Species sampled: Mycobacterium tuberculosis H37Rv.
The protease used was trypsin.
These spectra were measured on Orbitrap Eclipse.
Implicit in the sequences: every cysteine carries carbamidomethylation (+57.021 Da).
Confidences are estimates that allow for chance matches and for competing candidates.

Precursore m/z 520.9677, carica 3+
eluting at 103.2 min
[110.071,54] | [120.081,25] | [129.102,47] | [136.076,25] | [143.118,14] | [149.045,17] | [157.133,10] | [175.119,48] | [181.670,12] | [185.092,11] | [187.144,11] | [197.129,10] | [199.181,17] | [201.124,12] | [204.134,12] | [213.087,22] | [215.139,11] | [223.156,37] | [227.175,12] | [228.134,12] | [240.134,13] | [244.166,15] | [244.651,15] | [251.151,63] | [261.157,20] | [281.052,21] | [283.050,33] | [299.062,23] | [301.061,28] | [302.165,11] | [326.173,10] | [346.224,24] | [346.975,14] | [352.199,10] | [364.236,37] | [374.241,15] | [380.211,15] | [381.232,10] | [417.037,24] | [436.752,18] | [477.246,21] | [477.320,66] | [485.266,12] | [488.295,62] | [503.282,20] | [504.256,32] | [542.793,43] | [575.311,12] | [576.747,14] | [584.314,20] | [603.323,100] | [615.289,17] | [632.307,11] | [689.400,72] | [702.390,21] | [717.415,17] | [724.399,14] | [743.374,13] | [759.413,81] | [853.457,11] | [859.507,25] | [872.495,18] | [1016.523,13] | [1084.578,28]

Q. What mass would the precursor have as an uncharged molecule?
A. 1559.881 Da [(m/z − 1.00728) × 3].

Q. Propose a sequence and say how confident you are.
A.
1. HLIIPDLGVDGQKR, 99%

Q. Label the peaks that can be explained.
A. imm H 110.071, y1 175.119, int PD-CO 185.092, int LI-CO 199.181, int PD 213.087, a2 223.156, int LI 227.175, y4++ 244.651, b2 251.151, y5++ 302.165, int IPD 326.173, b3-H2O 346.224, b3 364.236, y7++ 380.211, y8++ 436.752, b4 477.320, y4 488.295, y10++ 542.793, y5 603.323, b6 689.400, y6 702.390, y7 759.413, b8 859.507, y8 872.495, y10 1084.578

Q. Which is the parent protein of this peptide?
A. Probable adenylyltransferase/sulfurtransferase MoeZ (moeZ, P9WMN7), residues 26 to 39.

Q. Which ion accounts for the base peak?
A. The ion at m/z 603.323 is y5, corresponding to the last 5 residues (DGQKR), charge 1+.

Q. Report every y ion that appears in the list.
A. y1, y4, y5, y6, y7, y8 and y10.